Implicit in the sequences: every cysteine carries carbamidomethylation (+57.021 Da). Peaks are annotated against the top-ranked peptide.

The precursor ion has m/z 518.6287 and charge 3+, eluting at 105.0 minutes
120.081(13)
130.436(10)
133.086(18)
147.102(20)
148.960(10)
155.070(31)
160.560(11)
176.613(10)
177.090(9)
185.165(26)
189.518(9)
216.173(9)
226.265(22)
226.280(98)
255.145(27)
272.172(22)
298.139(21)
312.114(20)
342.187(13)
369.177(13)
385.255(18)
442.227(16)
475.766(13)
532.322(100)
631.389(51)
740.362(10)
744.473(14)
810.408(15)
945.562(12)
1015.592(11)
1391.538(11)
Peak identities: [(272.172, "y2 +PR"), (385.255, "y3 +L"), (532.322, "y4 +F"), (631.389, "y5 +V"), (744.473, "y6 +L"), (1015.592, "y9 +AEA"), (442.227, "b4"), (255.145, "y2-NH3"), (185.165, "a2"), (298.139, "PAE internal"), (369.177, "PAEA internal"), (120.081, "Imm-F")]
Rank 1: LVDNPAEALVFLPR (confident)
Chemical formula: C72H116N18O20
Theoretical neutral mass: 1552.8613 Da
Error: +1.9 ppm
Intensity explained: 49%
Bonds covered: 7 of 13
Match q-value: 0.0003
Protein match: Elongation factor 3 (CHLRE_04g222700v5, A8ISZ1)
Location: 288-301
Species: Chlamydomonas reinhardtii
Observed mass: 1552.864 Da

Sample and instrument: Species in the dataset: Synechocystis sp. PCC 6803 and Chlamydomonas reinhardtii. Sample details: extract: co-immunoprecipitation eluate, in-gel trypsin digest. Proteolytic enzyme: trypsin. Fragmented using HCD.